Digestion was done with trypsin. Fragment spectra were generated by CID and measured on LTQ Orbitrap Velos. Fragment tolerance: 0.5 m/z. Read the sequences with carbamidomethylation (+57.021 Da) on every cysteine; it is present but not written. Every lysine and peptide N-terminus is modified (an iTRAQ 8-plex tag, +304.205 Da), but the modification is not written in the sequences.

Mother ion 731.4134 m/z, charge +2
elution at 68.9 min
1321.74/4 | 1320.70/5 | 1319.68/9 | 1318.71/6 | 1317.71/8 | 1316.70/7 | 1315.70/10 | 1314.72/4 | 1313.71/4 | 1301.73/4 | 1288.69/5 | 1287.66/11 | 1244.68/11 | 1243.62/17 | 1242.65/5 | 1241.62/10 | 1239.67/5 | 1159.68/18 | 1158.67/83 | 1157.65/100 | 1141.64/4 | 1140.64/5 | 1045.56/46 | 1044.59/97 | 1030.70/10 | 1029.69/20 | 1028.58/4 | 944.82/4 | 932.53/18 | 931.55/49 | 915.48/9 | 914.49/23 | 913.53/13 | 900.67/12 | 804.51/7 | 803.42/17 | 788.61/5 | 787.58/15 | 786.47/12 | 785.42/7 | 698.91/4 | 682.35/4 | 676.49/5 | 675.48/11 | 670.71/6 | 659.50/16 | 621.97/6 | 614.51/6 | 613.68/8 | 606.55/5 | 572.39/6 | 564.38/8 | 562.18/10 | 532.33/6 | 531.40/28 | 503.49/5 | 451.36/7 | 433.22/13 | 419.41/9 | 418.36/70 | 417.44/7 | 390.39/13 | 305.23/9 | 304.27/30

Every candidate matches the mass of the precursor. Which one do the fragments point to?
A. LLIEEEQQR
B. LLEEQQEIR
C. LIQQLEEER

Answer: C (LIQQLEEER).

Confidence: 0.99
Fragment annotation: y(8) (1044.59), b(1) (418.36), y(7) (931.55), y(8) iso1 (1045.56), y(2) (304.27), b(2) (531.40), y(7)-NH3 (914.49), b(6) (1029.69), y(7) iso1 (932.53), y(6) (803.42), b(3) (659.50), b(4) (787.58), y(7)-H2O (913.53), y(3) (433.22), a(1) (390.39), b(5) (900.67), y(6)-NH3 (786.47), y(5) (675.48), b(8) (1287.66), b(6) iso1 (1030.70), y(4) (562.18), b(1) iso1 (419.41), y(7)-NH3 iso1 (915.48), y(6)-H2O (785.42), y(6) iso1 (804.51), b(2) iso1 (532.33), b(8) iso1 (1288.69), b(4) iso1 (788.61), y(5) iso1 (676.49), a(2) (503.49), b(7)-H2O (1140.64)